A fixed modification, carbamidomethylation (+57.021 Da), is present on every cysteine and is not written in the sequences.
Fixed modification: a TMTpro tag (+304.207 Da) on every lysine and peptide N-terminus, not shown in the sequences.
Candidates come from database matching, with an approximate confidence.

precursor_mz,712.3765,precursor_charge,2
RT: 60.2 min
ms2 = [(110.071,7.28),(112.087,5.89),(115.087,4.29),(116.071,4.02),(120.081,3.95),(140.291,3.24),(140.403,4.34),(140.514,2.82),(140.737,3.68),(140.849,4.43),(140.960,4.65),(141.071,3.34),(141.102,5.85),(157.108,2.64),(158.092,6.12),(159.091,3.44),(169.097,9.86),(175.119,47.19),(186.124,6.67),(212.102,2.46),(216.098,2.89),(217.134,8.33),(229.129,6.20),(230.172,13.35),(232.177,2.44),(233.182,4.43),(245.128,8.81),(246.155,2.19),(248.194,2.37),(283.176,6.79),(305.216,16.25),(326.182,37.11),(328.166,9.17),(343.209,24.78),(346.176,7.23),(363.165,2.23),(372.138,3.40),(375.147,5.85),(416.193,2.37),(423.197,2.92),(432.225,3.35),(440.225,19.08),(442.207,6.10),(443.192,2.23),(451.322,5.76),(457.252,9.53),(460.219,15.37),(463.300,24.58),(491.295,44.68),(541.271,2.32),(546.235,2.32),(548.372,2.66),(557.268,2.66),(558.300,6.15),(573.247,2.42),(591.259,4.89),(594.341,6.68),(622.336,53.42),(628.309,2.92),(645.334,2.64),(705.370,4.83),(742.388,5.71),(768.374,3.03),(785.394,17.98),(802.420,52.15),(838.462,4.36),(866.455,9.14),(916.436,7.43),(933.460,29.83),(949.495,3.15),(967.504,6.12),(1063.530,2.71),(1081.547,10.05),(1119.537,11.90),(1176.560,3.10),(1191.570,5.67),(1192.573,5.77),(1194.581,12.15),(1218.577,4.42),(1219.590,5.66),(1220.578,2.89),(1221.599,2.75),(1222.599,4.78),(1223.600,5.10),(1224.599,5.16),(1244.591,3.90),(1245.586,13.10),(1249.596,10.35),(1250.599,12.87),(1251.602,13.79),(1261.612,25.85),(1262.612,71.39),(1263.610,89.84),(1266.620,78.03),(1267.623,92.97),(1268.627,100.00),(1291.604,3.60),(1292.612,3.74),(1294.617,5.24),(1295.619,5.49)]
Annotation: {"y1+ +R": 175.119, "y2+ +A": 246.155, "y3+ +P": 343.209, "y4+ +N": 457.252, "y4++": 229.129, "y5+ +T": 558.300, "y6+ +F": 705.370, "y7+ +P": 802.420, "y8+ +M": 933.460, "b1+ +W": 491.295, "b2+ +M": 622.336, "b4+ +PF": 866.455, "b5+ +T": 967.504, "b6+ +N": 1081.547, "y1-H2O+": 157.108, "y1-NH3+": 158.092, "y3-NH3+": 326.182, "y4-NH3+": 440.225, "y5-NH3+": 541.271, "y7-NH3+": 785.394, "y8-NH3+": 916.436, "b5-H2O+": 949.495, "b6-H2O+": 1063.530, "a1+": 463.300, "a2+": 594.341, "a4+": 838.462, "PFT-H2O internal": 328.166, "PFT internal": 346.176, "FTN internal": 363.165, "PFTN internal": 460.219, "PFTNP internal": 557.268, "PFTNPA internal": 628.309, "imm(R-NH3)": 112.087, "imm(F)": 120.081, "imm(W)": 159.091, "intact tag": 305.216}
Possible identities: {"WMPFTNPAR": "near certain, 99%"}
PTMs: only the fixed ones | Molecular formula: C60[13C]7H99N15[15N]2O15S | Theoretical neutral mass: 1422.7403 Da | Precursor mass error: -1.3 ppm | Matched intensity: 40% | Cleavages seen: 8 of 8 | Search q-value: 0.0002 | Protein match: DNA methyltransferase 1-associated protein 1 (DMAP1, Q9NPF5) | Position in protein: 97-105 | Organism: Homo sapiens | Precursor neutral mass: 1422.738 Da | Residues the ladder does not order: none

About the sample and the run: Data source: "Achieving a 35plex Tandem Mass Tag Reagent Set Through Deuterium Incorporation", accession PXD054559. Organism(s): Homo sapiens. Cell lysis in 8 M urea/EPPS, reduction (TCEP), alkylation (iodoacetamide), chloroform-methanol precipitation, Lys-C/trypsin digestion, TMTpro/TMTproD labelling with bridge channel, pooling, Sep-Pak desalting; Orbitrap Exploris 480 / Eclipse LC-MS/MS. Digestion was done with trypsin. Ion dissociation was performed by HCD.